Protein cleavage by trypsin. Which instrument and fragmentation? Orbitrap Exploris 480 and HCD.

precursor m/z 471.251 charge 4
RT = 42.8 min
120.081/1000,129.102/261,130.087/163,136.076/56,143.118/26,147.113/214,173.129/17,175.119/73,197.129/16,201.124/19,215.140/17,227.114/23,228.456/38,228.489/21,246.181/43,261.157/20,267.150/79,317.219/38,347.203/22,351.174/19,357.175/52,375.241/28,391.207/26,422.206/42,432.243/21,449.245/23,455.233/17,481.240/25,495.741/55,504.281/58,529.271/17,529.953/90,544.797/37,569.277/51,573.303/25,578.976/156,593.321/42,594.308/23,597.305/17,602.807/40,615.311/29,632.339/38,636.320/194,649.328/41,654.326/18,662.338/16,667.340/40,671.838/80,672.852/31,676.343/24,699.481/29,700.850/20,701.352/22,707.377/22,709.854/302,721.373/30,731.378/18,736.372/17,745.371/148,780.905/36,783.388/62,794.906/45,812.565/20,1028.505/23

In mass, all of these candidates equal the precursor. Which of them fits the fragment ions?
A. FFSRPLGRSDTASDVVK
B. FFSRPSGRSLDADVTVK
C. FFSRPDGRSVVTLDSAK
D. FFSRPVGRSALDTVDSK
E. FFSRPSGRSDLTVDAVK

Which one? E, FFSRPSGRSDLTVDAVK. A count of matched b and y ions gives 6 for A, 5 for B, 5 for C, 4 for D and 10 for E.

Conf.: confident
Peaks accounted for: Imm-F = 120.08; y(1)-H2O+ = 129.10; y(1)+ = 147.11; y(1)-NH3+ = 130.09; y(16)+++ = 578.98; y(15)+++ = 529.95; a(2)+ = 267.15; b(14)++ = 783.39; b(10)++ = 569.28; y(2)+ = 246.18; b(12)-H2O++ = 667.34; y(3)+ = 317.22; y(13)++ = 672.85; int. FSR = 391.21; b(12)++ = 676.34; y(4)+ = 432.24; int. TV = 201.12; int. LT = 215.14; int. TV-CO = 173.13; int. LT-H2O = 197.13